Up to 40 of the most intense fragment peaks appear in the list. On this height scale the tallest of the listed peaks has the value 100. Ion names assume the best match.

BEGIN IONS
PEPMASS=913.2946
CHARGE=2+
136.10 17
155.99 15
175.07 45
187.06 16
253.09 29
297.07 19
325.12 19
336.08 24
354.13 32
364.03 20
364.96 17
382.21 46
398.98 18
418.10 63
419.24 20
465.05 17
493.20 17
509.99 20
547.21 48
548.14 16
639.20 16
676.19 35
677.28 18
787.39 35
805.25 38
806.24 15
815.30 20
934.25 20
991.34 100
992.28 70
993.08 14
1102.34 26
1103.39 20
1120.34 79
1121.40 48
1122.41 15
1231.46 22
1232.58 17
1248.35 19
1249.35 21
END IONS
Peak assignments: 175.07 is y1, 418.10 is y4, 547.21 is y5, 676.19 is y6, 805.25 is y7, 934.25 is y8, 991.34 is y9, 1120.34 is y10, 1248.35 is y11, 1102.34 is y10-H2O, 1231.46 is y11-NH3, 419.24 is y4 isotope, 548.14 is y5 isotope, 677.28 is y6 isotope, 806.24 is y7 isotope, 992.28 is y9 isotope, 1103.39 is y10-H2O isotope, 1121.40 is y10 isotope, 1232.58 is y11-NH3 isotope
Interpretation: GS(ph)GS(ph)EQEGEEEEGGER, probability 0.99
Mods: phosphorylation on S2 and phosphorylation on S4; Chemical formula: C62H98N20O40P2; Calculated mass: 1824.5724 Da; Precursor error: +1.2 ppm; Bonds covered: 9 of 15; Source protein: RNA polymerase-associated protein CTR9 homolog (Ctr9, Q62018); Organism: Mus musculus; Precursor neutral mass: 1824.575 Da; Residues whose order the peaks leave open: G1-E5, G13-E15

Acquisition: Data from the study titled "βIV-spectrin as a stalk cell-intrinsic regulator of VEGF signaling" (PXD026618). Source organism: Mus musculus. The measurements were made on Orbitrap Fusion Lumos. Fragment tolerance: 0.5 m/z.